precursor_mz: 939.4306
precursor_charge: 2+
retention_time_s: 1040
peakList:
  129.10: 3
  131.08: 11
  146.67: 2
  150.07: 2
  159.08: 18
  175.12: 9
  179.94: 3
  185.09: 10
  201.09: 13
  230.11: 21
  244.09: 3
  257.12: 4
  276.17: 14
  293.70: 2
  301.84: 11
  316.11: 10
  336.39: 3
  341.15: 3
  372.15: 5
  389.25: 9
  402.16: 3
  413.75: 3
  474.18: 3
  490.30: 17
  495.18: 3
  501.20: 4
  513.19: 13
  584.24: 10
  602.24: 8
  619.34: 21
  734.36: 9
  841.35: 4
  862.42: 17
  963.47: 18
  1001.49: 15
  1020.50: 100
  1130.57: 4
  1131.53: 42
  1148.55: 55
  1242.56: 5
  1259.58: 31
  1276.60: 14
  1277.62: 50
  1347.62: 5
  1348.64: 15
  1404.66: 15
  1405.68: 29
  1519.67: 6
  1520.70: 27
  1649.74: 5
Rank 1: SAAEDGAQQGTQN[Deamidated]ETLTR - almost certain
Modifications: deamidation on N13
Chemical formula: C73H120N24O34
Theoretical neutral mass: 1876.8399 Da
Protein's organism: Sordaria macrospora
Observed mass: 1876.847 Da
Peak assignments: 131.08 = a2, 159.08 = b2, 175.12 = y1, 201.09 = int. AE, 230.11 = b3, 244.09 = int. QN[Deamidated], 257.12 = int. QQ, 276.17 = y2, 316.11 = int. AED, 341.15 = b4-H2O, 372.15 = int. DGAQ, 389.25 = y3, 402.16 = int. GTQN[Deamidated], 474.18 = b5, 490.30 = y4, 513.19 = b6-H2O, 584.24 = b7-H2O, 602.24 = b7, 619.34 = y5, 734.36 = y6, 862.42 = y7, 963.47 = y8, 1020.50 = y9, 1131.53 = y10-NH3, 1148.55 = y10, 1259.58 = y11-NH3, 1276.60 = y11, 1404.66 = y13, 1519.67 = y14

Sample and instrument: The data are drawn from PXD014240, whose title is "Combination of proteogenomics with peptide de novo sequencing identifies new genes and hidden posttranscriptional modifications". Taxon: Sordaria macrospora. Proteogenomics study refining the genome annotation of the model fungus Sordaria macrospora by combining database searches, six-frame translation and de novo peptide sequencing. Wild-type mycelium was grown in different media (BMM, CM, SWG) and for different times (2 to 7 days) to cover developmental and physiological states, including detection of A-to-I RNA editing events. The sample: strain: R19027 (wild type); genotype: wild type; genome: PRJNA391581; material: mycelium; time: 7 days; medium: BMM liquid medium; method: trypsin digestion, pH 8. The peptides come from proteins digested with trypsin.